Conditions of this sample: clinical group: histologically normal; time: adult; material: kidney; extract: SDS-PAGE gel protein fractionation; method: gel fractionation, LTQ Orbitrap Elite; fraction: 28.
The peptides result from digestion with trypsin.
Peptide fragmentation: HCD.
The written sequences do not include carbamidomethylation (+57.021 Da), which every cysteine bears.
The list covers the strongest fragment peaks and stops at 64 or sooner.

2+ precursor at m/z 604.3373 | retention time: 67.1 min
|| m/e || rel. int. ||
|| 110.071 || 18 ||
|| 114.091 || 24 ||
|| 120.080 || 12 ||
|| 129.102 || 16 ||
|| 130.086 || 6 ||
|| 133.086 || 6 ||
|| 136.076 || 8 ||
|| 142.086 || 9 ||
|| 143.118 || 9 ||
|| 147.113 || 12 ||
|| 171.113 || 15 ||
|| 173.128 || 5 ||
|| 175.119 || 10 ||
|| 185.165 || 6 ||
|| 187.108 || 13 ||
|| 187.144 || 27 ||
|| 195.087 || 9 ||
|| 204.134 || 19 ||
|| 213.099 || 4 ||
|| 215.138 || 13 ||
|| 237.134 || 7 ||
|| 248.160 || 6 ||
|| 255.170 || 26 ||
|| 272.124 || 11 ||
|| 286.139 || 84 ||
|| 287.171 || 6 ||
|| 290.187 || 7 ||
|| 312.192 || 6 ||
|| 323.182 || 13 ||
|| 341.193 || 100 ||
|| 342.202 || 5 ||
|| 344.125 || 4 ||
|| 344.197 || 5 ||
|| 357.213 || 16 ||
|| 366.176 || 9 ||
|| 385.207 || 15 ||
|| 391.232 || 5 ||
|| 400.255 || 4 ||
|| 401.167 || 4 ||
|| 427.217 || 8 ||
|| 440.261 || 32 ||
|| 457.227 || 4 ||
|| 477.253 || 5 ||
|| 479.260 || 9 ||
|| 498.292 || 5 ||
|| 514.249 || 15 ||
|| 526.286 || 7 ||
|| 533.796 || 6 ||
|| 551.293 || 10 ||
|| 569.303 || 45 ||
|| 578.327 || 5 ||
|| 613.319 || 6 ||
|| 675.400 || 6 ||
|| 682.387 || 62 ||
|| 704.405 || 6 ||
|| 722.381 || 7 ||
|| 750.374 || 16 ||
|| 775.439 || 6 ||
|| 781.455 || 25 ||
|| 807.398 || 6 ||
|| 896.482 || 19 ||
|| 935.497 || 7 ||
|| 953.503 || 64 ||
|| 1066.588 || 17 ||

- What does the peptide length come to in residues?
  The peptide is 11 residues long.

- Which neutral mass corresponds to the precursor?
  First m/z − 1.00728, then × 2: 1206.660 Da.

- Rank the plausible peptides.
  - [Acetyl]-VLGDVIEVHGK (secure, 99%)

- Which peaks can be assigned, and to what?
  147.113 [y1], 204.134 [y2], 341.193 [y3], 440.261 [y4], 569.303 [y5], 682.387 [y6], 781.455 [y7], 391.232 [y7++], 896.482 [y8], 953.503 [y9], 477.253 [y9++], 1066.588 [y10], 533.796 [y10++], 142.086 [b1], 255.170 [b2], 312.192 [b3], 427.217 [b4], 526.286 [b5], 129.102 [y1-H2O], 130.086 [y1-NH3], 187.108 [y2-NH3], 323.182 [y3-H2O], 551.293 [y5-H2O], 935.497 [y9-H2O], 114.091 [a1], 498.292 [a5], 143.118 [int(LG-CO)], 171.113 [int(LG)], 195.087 [int(HG)], 237.134 [int(VH)], 272.124 [int(GDV)], 286.139 [int(LGD)], 342.202 [int(VIE)], 366.176 [int(EVH)], 385.207 [int(LGDV)], 457.227 [int(DVIE)], 479.260 [int(IEVH)], 110.071 [immonium H]

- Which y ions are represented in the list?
  y1, y2, y3, y4, y5, y6, y7, y8, y9 and y10.

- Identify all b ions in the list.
  b1, b2, b3, b4 and b5.

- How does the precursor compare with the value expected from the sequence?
  By calculation the m/z is 604.3377, which means an error of -0.7 ppm.